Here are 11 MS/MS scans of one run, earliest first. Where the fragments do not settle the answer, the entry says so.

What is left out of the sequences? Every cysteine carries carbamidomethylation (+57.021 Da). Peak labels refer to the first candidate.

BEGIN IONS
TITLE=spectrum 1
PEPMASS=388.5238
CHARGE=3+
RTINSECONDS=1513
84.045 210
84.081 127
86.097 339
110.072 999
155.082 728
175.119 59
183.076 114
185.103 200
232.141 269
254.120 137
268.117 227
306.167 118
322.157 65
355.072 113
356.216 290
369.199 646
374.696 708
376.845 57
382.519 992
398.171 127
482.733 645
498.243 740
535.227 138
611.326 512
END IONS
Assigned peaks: 110.072 imm(H), 382.519 precursor-H2O^3+, 498.243 y4, 374.696 y6^2+, 369.199 y3, 482.733 y8^2+, 611.326 y5, 86.097 imm(L/I), 232.141 y2, 268.117 b5-H2O^2+, 84.045 imm(E-H2O), 185.103 y3^2+, 535.227 b5-H2O, 398.171 b4-H2O, 306.167 y5^2+, 183.076 b2-NH3, 322.157 y8^3+, 175.119 y1
Possible identities:
1) QAESHLEHGR, 0.75
2) QASEHLEHGR, 0.15

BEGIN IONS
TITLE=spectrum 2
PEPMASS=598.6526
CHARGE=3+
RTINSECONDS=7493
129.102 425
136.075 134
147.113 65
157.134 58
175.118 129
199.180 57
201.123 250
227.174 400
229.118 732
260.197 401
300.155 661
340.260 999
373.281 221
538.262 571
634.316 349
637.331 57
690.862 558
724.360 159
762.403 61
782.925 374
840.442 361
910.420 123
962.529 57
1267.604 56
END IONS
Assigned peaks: 229.118 b2, 300.155 b3, 690.862 y12^2+, 129.102 y1-H2O, 227.174 int(IL), 782.925 y14^2+, 840.442 y15^2+, 634.316 y11^2+, 201.123 a2, 147.113 y1, 762.403 y6, 199.180 int(IL-CO), 962.529 y8
Possible identities:
1) IDAILSSMSITDDRKK at M+1, 0.99
Taxon: Pseudomonas putida

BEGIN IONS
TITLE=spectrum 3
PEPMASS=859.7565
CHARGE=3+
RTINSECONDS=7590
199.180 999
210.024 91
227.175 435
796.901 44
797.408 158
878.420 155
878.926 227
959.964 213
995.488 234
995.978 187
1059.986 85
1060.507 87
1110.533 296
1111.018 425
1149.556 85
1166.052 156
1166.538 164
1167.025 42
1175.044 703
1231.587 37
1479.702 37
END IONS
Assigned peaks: 199.180 a2, 1175.044 y21^2+, 227.175 b2, 1110.533 y20^2+, 995.488 y18^2+, 878.926 y16^2+ M+1, 959.964 y17^2+, 1166.538 y21-NH3^2+, 797.408 y7, 1166.052 y21-H2O^2+, 878.420 y16^2+, 1149.556 y11, 1059.986 y19^2+, 796.901 y15^2+, 1231.587 y22^2+, 1479.702 y14
Possible identities:
1) IIETEAYYLSDKGSHASLGYTEK at M+2, 0.95
Taxon: Pseudomonas putida

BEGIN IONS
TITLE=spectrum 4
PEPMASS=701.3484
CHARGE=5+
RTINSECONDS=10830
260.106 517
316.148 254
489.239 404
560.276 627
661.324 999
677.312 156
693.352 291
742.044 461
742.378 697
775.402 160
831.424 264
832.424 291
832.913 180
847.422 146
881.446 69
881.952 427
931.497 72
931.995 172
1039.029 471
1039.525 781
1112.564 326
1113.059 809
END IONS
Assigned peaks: 661.324 y6, 560.276 y5, 489.239 y4, 832.424 y8 M+1, 831.424 y8, 677.312 b11-NH3^2+
Possible identities:
1) QHQFDKVEMVQVVEPSKSMEALEGLTANAER at M+2, 0.50
2) QHQFDKVEMVQVVEPAKSM[+15.9949]EALEGLTANAER at M+2, 0.05
3) other, 0.45

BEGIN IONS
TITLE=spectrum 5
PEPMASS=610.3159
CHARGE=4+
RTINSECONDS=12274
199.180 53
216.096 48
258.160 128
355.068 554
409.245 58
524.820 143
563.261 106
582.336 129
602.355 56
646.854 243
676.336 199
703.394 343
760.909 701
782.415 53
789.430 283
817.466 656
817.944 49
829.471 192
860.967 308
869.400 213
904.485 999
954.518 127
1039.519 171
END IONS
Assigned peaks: 904.485 y16^2+, 760.909 y13^2+, 703.394 y12^2+, 860.967 y15^2+, 646.854 y11^2+, 524.820 y9^2+, 582.336 y10^2+, 216.096 b3
Possible identities:
1) TGGEWVSSLDLEDLISRHPAVR at M+1, 0.90
Taxon: Pseudomonas putida

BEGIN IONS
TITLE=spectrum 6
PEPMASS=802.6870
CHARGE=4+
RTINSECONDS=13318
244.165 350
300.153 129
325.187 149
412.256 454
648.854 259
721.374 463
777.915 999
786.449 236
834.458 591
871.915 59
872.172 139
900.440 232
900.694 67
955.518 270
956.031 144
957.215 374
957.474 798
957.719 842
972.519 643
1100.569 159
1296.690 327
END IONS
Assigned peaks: 777.915 b14^2+, 972.519 y10, 834.458 b15^2+, 721.374 b13^2+, 412.256 y4, 244.165 y2, 1296.690 y13, 955.518 b17^2+, 648.854 y13^2+, 786.449 y8, 1100.569 y11, 325.187 int(PVQ), 300.153 int(DIA)
Possible identities:
1) IFKNDAEPRDIAAIILEPVQGEGGFLPAPK at M+2, 0.45
2) IFKNDAEPRDIAAIIIEPVQGEGGFLPAPK at M+2, 0.45

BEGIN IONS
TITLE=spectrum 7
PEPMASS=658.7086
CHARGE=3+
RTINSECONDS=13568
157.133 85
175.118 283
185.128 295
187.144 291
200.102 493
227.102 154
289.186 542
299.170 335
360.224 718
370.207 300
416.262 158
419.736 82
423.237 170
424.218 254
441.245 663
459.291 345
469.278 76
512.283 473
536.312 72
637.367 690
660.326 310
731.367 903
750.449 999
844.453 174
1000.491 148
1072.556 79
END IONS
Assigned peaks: 750.449 y6, 637.367 y5, 185.128 b2, 175.118 y1, 423.237 y3, 416.262 y7-H2O^2+, 157.133 a2, 536.312 y4
Possible identities:
1) ALLSQAGVPEGTVITLFTR at M+1, 0.90
Taxon: Pseudomonas putida

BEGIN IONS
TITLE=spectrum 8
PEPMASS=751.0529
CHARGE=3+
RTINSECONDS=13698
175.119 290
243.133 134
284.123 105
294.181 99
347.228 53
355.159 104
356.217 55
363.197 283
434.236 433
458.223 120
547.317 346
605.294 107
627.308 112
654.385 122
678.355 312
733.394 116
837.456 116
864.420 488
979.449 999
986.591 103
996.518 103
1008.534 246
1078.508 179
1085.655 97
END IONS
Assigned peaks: 979.449 y9, 864.420 y8, 434.236 y4, 547.317 y5, 678.355 y6, 175.119 y1, 363.197 y3, 1078.508 y10, 243.133 b2, 654.385 b6, 356.217 b3
Possible identities:
1) LELLNAP[+15.9949]ADAFVDGEMIASTR at M+2, 0.90
Taxon: Pseudomonas putida

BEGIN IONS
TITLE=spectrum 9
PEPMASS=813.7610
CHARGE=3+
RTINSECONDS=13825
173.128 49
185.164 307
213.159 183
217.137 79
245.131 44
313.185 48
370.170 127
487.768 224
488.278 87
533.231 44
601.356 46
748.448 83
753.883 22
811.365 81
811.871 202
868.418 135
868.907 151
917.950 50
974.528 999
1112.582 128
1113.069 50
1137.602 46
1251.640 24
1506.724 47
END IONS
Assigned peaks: 974.528 y8, 487.768 y8^2+, 370.170 int(PSAN), 488.278 y4, 748.448 y6, 313.185 int(IAQ), 1137.602 y9, 601.356 y5, 533.231 int(PSANY), 1251.640 y10, 753.883 y13^2+
Possible identities:
1) M[+15.9949]IAQLSTVAPSANYPEFLEALR at M+2, 0.90
Taxon: Pseudomonas putida

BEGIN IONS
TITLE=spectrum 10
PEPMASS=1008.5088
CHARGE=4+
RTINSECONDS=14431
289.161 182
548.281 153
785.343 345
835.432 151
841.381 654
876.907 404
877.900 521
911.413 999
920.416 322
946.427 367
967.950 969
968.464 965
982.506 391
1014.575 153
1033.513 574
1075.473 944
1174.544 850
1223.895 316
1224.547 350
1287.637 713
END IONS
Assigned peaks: 911.413 b17-H2O^2+, 967.950 b18-H2O^2+, 1075.473 y10, 1174.544 y11, 1287.637 y12, 841.381 b15^2+, 1033.513 b19^2+, 876.907 b16^2+, 982.506 y19^2+, 946.427 y9, 920.416 b17^2+, 289.161 y3
Possible identities:
1) VSLGHFDEHCDVTALASLLPAQGPLLLVENDQTAQGGR at M+2, 0.60
2) other, 0.40

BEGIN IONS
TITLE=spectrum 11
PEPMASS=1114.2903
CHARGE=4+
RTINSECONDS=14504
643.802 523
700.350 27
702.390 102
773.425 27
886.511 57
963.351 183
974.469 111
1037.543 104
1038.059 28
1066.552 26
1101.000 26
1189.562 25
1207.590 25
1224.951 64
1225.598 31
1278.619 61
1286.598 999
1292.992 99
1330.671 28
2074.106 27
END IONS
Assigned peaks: 1286.598 y11, 643.802 y11^2+, 974.469 y8, 700.350 y12^2+, 1189.562 y10
Possible identities:
1) LLQSM[+15.9949]GFDQVFNIVDRPIPCTDCLTDLPSQDQNEDVVR at M+3, 0.50
2) other, 0.50

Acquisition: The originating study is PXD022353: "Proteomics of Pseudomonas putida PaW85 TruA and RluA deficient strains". Biological source: Pseudomonas putida KT2440. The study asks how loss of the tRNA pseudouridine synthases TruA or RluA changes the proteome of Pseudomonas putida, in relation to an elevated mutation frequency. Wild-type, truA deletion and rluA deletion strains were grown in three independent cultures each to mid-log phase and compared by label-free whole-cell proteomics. Experimental condition: strain: PaW85 (KT2440 isogenic); material: whole cells; genotype: rluA deletion; medium: M9 glucose + casamino acids; time: mid-log phase. Proteins were subjected to digestion with trypsin. Instrument: LTQ Orbitrap XL.